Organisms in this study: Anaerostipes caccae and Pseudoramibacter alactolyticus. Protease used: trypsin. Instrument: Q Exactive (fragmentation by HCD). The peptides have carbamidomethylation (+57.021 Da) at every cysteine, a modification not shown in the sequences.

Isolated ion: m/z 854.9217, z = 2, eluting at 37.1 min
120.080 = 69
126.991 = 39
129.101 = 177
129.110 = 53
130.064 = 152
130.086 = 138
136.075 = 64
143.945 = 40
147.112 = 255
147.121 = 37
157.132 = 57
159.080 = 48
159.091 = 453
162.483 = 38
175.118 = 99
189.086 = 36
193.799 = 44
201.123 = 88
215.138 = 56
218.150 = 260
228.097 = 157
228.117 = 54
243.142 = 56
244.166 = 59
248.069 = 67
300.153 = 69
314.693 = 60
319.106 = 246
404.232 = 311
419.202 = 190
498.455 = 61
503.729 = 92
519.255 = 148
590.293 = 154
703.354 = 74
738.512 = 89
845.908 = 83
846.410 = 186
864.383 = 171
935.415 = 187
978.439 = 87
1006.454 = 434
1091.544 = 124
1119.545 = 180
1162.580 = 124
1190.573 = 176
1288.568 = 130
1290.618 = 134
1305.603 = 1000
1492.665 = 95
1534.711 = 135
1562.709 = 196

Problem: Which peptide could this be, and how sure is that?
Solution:
1. RFDAGTSEAALADWAK (prob. 0.99)

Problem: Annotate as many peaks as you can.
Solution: 147.112 (y_1+), 218.150 (y_2+), 404.232 (y_3+), 519.255 (y_4+), 590.293 (y_5+), 1162.580 (y_11+), 1290.618 (y_13+), 419.202 (b_3+), 864.383 (b_8+), 935.415 (b_9+), 1006.454 (b_10+), 503.729 (b_10++), 1119.545 (b_11+), 1190.573 (b_12+), 1305.603 (b_13+), 1562.709 (b_15+), 129.101 (y_1-H2O+), 130.086 (y_1-NH3+), 201.123 (y_2-NH3+), 1534.711 (y_15-H2O+), 1288.568 (b_13-NH3+), 1091.544 (a_11+), 845.908 (prec-H2O++), 846.410 (prec-NH3++), 189.086 (TS internal), 300.153 (LAD internal), 120.080 (Imm-F), 159.091 (Imm-W)

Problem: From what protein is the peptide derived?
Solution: Flavodoxin (HMP0721_2385, E6MK49, Pseudoramibacter alactolyticus), residues 140 to 155.